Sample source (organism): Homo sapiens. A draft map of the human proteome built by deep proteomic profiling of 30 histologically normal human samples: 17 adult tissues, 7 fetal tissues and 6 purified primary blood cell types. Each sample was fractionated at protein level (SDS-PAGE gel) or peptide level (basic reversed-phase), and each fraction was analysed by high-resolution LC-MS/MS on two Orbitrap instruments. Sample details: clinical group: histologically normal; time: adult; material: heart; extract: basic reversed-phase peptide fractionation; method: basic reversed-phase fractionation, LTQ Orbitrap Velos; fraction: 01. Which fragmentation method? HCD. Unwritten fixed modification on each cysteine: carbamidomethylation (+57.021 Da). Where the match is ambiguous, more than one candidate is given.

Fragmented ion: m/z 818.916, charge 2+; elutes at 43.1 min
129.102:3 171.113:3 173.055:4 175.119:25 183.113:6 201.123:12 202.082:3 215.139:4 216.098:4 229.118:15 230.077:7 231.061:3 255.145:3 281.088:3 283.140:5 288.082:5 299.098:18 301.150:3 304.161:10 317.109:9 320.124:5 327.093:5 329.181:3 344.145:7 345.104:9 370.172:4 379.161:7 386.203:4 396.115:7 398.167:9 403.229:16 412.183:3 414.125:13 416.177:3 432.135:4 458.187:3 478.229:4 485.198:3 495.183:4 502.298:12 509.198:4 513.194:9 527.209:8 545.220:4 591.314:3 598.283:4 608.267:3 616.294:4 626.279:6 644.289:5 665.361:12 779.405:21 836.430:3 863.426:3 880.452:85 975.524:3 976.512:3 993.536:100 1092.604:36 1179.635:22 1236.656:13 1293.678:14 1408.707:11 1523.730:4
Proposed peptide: LDDGGSVITNYVVER
P(correct): 0.99
Alternatives: none
Monoisotopic mass: 1635.8104 Da
Explained intensity: 80%
Bond coverage: 14 of 14
Source protein: Titin (TTN, Q8WZ42)
Residues: 18261-18275
Taxon: Homo sapiens
Peak identities:
173.06: int. DG
175.12: y1
201.12: a2
202.08: int. GGS
215.14: int. IT
216.10: int. TN
229.12: b2
230.08: int. DGG
231.06: int. DD
288.08: int. DDG
301.15: int. GGSV
304.16: y2
317.11: int. DGGS
329.18: int. ITN
344.15: b3
345.10: int. DDGG
379.16: int. TNY
386.20: y3-NH3
403.23: y3
458.19: b5
478.23: int. TNYV
502.30: y4
527.21: b6-H2O
545.22: b6
616.29: a7
626.28: b7-H2O
644.29: b7
665.36: y5
779.41: y6
863.43: y7-NH3
880.45: y7
975.52: y8-H2O
976.51: y8-NH3
993.54: y8
1092.60: y9
1179.64: y10
1236.66: y11
1293.68: y12
1408.71: y13
1523.73: y14